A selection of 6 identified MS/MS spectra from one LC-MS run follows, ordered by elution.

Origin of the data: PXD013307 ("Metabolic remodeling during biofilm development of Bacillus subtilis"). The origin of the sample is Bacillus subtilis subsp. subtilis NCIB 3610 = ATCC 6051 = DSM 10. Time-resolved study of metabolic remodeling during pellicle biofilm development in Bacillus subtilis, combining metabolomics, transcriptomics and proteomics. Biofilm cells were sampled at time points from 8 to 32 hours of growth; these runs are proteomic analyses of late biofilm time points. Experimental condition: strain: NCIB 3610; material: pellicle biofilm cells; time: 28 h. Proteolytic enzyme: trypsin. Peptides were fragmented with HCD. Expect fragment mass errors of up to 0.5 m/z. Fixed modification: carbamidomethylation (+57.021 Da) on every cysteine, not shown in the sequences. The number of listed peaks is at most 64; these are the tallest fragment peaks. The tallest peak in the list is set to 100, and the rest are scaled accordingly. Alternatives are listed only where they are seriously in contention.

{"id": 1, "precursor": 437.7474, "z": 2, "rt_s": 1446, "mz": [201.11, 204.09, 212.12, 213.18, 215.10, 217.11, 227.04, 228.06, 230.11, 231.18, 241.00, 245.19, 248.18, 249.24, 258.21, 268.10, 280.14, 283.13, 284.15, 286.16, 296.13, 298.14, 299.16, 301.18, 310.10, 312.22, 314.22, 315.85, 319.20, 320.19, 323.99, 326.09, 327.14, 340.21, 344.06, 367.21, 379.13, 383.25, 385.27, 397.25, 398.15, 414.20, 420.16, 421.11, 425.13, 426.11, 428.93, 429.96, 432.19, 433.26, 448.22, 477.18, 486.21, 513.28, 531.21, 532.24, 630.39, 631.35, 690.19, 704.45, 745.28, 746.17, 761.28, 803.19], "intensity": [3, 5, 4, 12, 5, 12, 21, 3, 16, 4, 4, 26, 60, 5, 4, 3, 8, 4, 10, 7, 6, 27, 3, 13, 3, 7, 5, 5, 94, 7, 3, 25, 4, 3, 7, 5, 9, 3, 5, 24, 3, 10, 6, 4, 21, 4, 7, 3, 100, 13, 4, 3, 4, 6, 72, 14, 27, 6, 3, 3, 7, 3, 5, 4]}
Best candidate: EDVVIATK (99%)
Source protein: Aldo-keto reductase IolS (iolS, P46336)
Species: Bacillus subtilis
Order not shown by the fragments: E1-D2, T7-K8
Fragment assignments: 217.11: a2 | 227.04: b2-H2O | 230.11: y2-H2O | 245.19: b2 | 248.18: y2 | 301.18: y3-H2O | 319.20: y3 | 326.09: b3-H2O | 344.06: b3 | 414.20: y4-H2O | 425.13: b4-H2O | 426.11: b4-H2O 13C | 432.19: y4 | 433.26: y4 13C | 513.28: y5-H2O | 531.21: y5 | 532.24: y5 13C | 630.39: y6 | 631.35: y6 13C

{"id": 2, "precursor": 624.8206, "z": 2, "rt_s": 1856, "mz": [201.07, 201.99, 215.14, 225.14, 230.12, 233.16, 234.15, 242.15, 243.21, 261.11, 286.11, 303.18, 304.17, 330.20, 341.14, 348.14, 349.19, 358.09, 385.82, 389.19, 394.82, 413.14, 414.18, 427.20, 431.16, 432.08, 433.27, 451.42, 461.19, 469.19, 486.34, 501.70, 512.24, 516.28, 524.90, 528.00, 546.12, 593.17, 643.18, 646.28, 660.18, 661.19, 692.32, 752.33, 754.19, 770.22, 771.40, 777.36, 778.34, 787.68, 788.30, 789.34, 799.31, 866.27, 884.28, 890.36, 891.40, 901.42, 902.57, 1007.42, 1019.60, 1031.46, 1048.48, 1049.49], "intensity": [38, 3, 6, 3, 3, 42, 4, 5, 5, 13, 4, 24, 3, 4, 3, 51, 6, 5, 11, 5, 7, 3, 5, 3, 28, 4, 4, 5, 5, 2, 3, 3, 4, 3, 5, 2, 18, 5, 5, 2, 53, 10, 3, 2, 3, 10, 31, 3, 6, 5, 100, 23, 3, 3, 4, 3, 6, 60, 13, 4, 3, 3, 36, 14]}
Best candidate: SLFIQNDQQR (99%)
Source protein: Putative acyl-CoA dehydrogenase YdbM (ydbM, P96608)
Species: Bacillus subtilis
Order not shown by the fragments: S1-L2, Q9-R10
Fragment assignments: 201.07: b2 | 286.11: y2-NH3 | 303.18: y2 | 330.20: b3-H2O | 348.14: b3 | 385.82: y6-H2O²⁺ | 413.14: y3-H2O | 414.18: y3-NH3 | 431.16: y3 | 432.08: y3 13C | 461.19: b4 | 546.12: y4 | 660.18: y5 | 661.19: y5 13C | 770.22: y6-H2O | 788.30: y6 | 789.34: y6 13C | 901.42: y7 | 902.57: y7 13C | 1031.46: y8-NH3 | 1048.48: y8 | 1049.49: y8 13C

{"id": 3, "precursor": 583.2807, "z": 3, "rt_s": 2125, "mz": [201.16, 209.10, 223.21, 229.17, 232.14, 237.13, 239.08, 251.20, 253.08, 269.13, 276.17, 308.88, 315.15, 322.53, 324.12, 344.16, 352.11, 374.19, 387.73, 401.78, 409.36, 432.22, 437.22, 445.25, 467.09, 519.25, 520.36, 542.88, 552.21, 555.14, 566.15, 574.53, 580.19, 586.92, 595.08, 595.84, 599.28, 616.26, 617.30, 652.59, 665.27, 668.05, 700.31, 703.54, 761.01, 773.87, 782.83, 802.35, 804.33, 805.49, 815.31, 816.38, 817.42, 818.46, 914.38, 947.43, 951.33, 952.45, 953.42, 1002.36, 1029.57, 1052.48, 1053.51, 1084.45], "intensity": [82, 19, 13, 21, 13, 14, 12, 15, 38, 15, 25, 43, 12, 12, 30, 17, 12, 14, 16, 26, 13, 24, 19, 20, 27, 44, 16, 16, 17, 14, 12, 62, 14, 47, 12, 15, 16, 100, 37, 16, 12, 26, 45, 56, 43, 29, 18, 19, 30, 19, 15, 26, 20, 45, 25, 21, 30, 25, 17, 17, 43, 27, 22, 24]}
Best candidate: IAENMHTFGMPSTVGR (99%)
Source protein: HTH-type transcriptional repressor OpcR (opcR, O34709)
Species: Bacillus subtilis
Order not shown by the fragments: I1-A2, E3-H6, T13-V14, G15-R16
Fragment assignments: 232.14: y2 | 308.88: y6²⁺ | 374.19: y7²⁺ | 432.22: y4 | 519.25: y5 | 520.36: y5 13C | 599.28: y6-NH3 | 616.26: y6 | 617.30: y6 13C | 700.31: b13-H2O²⁺ | 782.83: y14²⁺ | 804.33: y8 | 805.49: y8 13C | 951.33: y9 | 1052.48: y10 | 1053.51: y10 13C

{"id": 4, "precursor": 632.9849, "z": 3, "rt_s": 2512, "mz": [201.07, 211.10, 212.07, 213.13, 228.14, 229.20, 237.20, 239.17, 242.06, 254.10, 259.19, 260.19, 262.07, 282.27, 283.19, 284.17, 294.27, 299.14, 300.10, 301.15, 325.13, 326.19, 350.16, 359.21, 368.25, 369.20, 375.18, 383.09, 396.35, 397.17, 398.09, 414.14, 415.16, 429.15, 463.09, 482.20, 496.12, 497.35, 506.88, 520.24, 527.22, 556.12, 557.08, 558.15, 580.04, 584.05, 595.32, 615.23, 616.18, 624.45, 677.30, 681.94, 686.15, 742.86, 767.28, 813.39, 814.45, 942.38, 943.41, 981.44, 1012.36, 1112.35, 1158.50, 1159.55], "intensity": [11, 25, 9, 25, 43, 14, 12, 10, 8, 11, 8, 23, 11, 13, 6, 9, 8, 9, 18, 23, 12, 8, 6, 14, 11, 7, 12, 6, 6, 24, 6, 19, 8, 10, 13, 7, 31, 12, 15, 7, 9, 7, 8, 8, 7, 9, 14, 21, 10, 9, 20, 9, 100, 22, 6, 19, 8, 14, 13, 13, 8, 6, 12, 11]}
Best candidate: LNADLPDSEESMVHVLK (99%)
Source protein: Plipastatin synthase subunit D (ppsD, P94459)
Species: Bacillus subtilis
Order not shown by the fragments: L1-N2, P6-D7, S8-E9, S11-M12, L16-K17
Fragment assignments: 228.14: b2 | 242.06: y2-H2O | 260.19: y2 | 299.14: b3 | 359.21: y3 | 414.14: b4 | 496.12: y4 | 527.22: b5 | 580.04: y10²⁺ | 595.32: y5 | 686.15: y12²⁺ | 742.86: y13²⁺ | 813.39: y7 | 814.45: y7 13C | 942.38: y8 | 1158.50: y10 | 1159.55: y10 13C

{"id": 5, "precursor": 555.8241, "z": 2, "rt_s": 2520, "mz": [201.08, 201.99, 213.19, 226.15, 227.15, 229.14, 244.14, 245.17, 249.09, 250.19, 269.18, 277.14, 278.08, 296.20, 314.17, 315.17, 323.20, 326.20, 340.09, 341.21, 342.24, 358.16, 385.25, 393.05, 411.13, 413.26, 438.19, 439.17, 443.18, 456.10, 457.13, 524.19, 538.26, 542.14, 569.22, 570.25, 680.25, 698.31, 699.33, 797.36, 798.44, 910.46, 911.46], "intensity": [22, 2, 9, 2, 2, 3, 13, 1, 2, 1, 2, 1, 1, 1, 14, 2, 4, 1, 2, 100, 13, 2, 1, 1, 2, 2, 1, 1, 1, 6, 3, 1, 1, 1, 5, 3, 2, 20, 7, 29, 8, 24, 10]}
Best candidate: SIIVELDPPK (99%)
Source protein: Bifunctional homocysteine S-methyltransferase/5,10-methylenetetrahydrofolate reductase (yitJ, O06745)
Species: Bacillus subtilis
Order not shown by the fragments: S1-I2, P9-K10
Fragment assignments: 201.08: b2 | 226.15: y2-H2O | 244.14: y2 | 314.17: b3 | 323.20: y3-H2O | 341.21: y3 | 413.26: b4 | 456.10: y4 | 569.22: y5 | 698.31: y6 | 699.33: y6 13C | 797.36: y7 | 798.44: y7 13C | 910.46: y8 | 911.46: y8 13C

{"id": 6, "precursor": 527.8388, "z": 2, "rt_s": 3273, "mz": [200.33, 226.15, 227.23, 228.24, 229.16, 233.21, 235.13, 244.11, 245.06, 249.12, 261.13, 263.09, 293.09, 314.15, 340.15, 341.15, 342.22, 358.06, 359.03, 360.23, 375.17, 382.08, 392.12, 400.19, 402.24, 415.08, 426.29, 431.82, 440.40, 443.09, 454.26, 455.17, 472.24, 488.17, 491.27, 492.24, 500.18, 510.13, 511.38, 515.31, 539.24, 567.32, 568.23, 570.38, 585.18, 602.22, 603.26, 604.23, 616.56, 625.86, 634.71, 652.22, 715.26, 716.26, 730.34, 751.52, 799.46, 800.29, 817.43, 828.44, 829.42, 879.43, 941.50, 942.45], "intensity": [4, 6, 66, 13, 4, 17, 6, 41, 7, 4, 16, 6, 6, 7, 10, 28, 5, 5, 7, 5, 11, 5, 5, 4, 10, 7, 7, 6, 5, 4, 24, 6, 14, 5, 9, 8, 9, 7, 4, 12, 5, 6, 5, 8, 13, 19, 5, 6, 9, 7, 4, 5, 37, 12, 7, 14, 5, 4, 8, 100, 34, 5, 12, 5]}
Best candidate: IIILNLMPK (99%)
Source protein: Homoserine O-acetyltransferase (metAA, P54167)
Species: Bacillus subtilis
Order not shown by the fragments: P8-K9
Fragment assignments: 226.15: y2-H2O | 227.23: b2 | 244.11: y2 | 340.15: b3 | 375.17: y3 | 488.17: y4 | 567.32: b5 | 585.18: y5-NH3 | 602.22: y5 | 603.26: y5 13C | 715.26: y6 | 716.26: y6 13C | 828.44: y7 | 829.42: y7 13C | 941.50: y8 | 942.45: y8 13C